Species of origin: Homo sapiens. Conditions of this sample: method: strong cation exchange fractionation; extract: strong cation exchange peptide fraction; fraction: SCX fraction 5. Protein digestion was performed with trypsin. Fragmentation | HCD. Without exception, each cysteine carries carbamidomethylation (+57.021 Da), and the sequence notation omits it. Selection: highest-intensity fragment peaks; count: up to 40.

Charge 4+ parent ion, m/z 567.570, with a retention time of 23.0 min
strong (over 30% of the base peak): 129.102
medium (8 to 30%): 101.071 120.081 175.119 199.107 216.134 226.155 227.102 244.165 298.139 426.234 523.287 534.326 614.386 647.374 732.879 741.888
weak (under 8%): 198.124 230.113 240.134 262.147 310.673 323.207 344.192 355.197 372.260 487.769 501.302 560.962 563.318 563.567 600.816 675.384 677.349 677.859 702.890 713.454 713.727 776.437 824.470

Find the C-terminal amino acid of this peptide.
K, that is, lysine.

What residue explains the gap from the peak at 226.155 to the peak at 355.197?
A gap of 129.042 fits glutamate (E), residue mass 129.043.

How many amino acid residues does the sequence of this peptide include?
20 residues long.

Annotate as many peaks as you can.
y2 +PK = 244.165; y3 +K = 372.260; y4 +E = 501.302; y5 +I = 614.386; y6 +V = 713.454; y9^2 +PEK = 534.326; y11^2 +PE = 647.374; y14^2 +PKE = 824.470; y19^3 = 713.727; b2 +KP = 226.155; b3 +E = 355.197; b4 +A = 426.234; b5 +P = 523.287; b5^2 = 262.147; b6^2 +P = 310.673; b9^2 +PKE = 487.769; b11^2 +PE = 600.816; y1-H2O = 129.102; y12-H2O^2 = 702.890; precursor-NH3^4 = 563.318; int PEA = 298.139; int PPK = 323.207; precursor-NH3^4 iso1 = 563.567

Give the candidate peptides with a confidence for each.
KPEAPPPKEPEPEKVIEKPK
P(correct): 99%

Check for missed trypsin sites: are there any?
Missed sites: 2, after K8 and K14.

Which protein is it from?
Titin (TTN, Q8WZ42), residues 11784 to 11803.

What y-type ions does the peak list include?
y2, y3, y4, y5, y6, y9, y11, y14 and y19.